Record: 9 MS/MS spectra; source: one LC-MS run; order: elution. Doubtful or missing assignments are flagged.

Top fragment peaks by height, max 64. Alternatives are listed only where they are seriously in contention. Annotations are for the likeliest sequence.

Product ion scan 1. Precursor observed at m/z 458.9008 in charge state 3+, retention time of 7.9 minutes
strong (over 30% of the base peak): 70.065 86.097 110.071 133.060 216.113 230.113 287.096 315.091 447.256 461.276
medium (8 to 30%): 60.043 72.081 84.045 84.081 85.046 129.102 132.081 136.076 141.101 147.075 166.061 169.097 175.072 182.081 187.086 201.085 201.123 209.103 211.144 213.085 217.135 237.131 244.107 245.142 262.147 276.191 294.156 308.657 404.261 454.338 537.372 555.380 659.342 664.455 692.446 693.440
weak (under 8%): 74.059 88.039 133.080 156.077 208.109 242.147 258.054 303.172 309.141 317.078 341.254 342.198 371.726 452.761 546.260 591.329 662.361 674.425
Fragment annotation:
86.097,imm L/I
110.071,imm H
72.081,imm V
84.045,imm E-18
237.131,b2
659.342,y6
294.156,b6^2
546.260,y5
303.172,y3
Peptide call: VHAAHAEINEAGR, 45%; else none of these, 55%

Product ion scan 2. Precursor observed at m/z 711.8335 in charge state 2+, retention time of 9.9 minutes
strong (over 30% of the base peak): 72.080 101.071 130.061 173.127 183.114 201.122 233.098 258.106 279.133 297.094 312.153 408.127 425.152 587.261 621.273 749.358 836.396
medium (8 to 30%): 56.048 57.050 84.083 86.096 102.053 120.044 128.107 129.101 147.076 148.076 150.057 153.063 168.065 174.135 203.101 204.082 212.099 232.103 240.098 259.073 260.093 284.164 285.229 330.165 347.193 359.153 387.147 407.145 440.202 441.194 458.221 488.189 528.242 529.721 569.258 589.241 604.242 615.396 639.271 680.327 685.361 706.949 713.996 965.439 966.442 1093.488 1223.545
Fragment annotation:
297.094,y2
183.114,b2-18
173.127,a2
621.273,y5
72.080,imm V
312.153,b3-18
836.396,y7
201.122,b2
587.261,b5
101.071,imm Q
408.127,y3-17
258.106,int. EQ
425.152,y3
749.358,y6
458.221,b4
240.098,int. EQ-18
150.057,y1
359.153,int. TEQ
330.165,b3
569.258,b5-18
1093.488,y9
102.053,imm E
965.439,y8
966.442,y8 isotope
604.242,y5-17
685.361,y6-64
441.194,b4-17
387.147,int. EQE
Peptide call: VTEQESKPVQM(+15.99)M, 80%; else VTEQESKPVQMM(+15.99), 20%
These differ only in where the modification sits.

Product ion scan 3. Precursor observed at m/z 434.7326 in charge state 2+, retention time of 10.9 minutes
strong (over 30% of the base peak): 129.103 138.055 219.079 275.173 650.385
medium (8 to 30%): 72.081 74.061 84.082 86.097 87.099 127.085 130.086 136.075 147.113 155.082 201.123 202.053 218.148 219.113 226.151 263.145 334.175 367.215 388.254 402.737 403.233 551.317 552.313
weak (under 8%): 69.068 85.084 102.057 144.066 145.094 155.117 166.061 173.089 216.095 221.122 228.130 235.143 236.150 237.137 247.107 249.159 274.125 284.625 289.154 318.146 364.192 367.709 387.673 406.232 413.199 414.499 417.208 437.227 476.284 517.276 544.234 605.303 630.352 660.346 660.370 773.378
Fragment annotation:
219.079,b2
650.385,y6
129.103,y1-18
275.173,y3
72.081,imm V
147.113,y1
136.075,imm Y
86.097,imm L/I
551.317,y5
388.254,y4
218.148,y2
155.082,b2-64
130.086,y1-17
334.175,int. YLG
201.123,y2-17
318.146,b3
Peptide call: AM(+15.99)VYLGAK, 99%
Elemental formula: C39H65N9O11S

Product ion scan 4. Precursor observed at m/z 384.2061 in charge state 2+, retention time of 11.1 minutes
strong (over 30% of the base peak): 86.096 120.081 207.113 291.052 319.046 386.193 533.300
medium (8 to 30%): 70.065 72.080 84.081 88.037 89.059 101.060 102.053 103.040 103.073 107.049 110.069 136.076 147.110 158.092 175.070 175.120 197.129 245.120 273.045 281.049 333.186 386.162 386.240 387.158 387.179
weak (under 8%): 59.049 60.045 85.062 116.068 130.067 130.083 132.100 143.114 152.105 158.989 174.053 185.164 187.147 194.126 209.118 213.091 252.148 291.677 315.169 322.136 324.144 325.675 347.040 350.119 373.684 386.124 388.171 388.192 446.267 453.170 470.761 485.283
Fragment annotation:
207.113,a2
86.096,imm L/I
533.300,y5
120.081,imm F
333.186,y3
175.120,y1
245.120,y2-17
158.092,y1-17
446.267,y4
322.136,b3
60.045,a1
Peptide call: SFSLASR, 35%; else none of these, 65%

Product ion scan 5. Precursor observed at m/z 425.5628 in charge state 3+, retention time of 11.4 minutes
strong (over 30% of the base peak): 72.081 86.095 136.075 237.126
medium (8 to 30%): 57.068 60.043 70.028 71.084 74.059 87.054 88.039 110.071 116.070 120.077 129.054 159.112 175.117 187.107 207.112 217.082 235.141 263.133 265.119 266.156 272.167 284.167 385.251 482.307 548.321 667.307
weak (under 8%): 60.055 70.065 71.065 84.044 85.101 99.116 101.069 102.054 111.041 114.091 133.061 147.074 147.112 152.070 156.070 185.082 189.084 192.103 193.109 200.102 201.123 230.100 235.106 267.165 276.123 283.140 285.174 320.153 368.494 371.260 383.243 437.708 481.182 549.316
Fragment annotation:
72.081,imm V
237.126,a2
136.075,imm Y
110.071,imm H
87.054,imm N
284.167,y2
88.039,imm D
482.307,y4
265.119,b2
74.059,y1^2
383.243,y3
147.112,y1
Peptide call: TYTDVNVVVHK, 30%; else none of these, 70%

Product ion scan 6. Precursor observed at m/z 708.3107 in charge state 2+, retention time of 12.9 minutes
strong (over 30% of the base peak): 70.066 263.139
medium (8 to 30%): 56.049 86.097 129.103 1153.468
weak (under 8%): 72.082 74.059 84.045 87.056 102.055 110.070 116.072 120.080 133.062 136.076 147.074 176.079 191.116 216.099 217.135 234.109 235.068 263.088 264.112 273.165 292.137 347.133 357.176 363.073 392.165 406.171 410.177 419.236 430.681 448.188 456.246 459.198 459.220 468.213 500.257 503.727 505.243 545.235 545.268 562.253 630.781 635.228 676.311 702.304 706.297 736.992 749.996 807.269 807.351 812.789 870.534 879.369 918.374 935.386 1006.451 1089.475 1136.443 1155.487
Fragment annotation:
263.139,y2
70.066,imm P
1153.468,b10
191.116,a2
410.177,y3
120.080,imm F
84.045,imm E-18
503.727,b9^2
459.198,b8-18^2
1006.451,b9
807.351,b7
1136.443,b10-17
102.055,imm E
392.165,y3-18
468.213,b8^2
706.297,b6
545.268,y5-64
676.311,p-64^2
448.188,int. TQAM(+15.99)
74.059,imm T
918.374,b8-17
Peptide call: AFKDEDTQAM(+15.99)PF, 40%; else none of these, 60%

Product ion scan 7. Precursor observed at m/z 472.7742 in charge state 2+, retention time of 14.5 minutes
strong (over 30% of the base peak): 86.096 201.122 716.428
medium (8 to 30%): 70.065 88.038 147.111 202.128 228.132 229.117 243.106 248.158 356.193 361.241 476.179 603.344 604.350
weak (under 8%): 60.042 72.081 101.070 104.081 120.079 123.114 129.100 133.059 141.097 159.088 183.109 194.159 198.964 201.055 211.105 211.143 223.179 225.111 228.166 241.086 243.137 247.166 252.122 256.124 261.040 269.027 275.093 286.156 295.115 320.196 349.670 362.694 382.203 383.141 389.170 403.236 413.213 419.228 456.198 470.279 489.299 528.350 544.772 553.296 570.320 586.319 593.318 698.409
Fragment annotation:
201.122,a2
86.096,imm L/I
716.428,y6
356.193,int. LNQ
243.106,int. NQ
147.111,y1
229.117,b2
248.158,y2
88.038,a1
228.132,int. LN
603.344,y5
361.241,y3
101.070,imm Q
489.299,y4
129.100,y1-18
586.319,y5-17
211.105,b2-18
698.409,y6-18
Peptide call: DILNQITK, 99%
Elemental formula: C41H73N11O14

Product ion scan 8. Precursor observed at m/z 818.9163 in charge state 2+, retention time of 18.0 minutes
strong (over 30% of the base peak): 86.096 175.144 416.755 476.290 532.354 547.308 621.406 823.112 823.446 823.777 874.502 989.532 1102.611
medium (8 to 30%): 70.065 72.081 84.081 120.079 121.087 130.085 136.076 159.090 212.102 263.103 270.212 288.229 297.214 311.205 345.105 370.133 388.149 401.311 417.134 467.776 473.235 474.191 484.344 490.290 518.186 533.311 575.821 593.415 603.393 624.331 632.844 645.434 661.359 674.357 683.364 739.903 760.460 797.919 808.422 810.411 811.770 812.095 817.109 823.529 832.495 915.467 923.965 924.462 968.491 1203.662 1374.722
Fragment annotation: none
Peptide call: unidentified

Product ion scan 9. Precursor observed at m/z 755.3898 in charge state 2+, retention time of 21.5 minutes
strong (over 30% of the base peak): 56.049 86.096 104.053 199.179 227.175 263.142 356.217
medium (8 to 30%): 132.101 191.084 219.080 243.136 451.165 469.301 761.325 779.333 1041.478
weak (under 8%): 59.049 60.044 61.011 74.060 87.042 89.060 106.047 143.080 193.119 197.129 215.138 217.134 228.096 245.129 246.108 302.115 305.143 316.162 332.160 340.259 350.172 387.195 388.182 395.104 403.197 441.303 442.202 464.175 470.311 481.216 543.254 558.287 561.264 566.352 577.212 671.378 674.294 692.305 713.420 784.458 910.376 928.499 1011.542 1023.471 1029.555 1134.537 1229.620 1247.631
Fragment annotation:
104.053,imm M
86.096,imm L/I
356.217,b3
227.175,b2
199.179,a2
263.142,y2
132.101,y1
191.084,int. MS-28
219.080,int. MS
451.165,int. TMSM
469.301,b4
1041.478,y10
779.333,y8-18
60.044,imm S
350.172,y3
316.162,int. PFA
245.129,y2-18
246.108,int. SGT
228.096,int. SGT-18
561.264,int. PFASGT
1023.471,y10-18
784.458,b7
74.060,imm T
1229.620,b12-18
1029.555,b10
566.352,b5
713.420,b6
403.197,int. PFAS
1011.542,b10-18
928.499,b9
332.160,y3-18
1247.631,b12
481.216,y4
441.303,a4
Peptide call: ILELPFASGTMSML, 99%
Elemental formula: C68H112N14O20S2

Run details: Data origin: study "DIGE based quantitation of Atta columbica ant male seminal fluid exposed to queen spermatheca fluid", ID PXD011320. Digestion of the proteins employed trypsin. Acquisition was done on 6550 iFunnel Q-TOF LC/MS.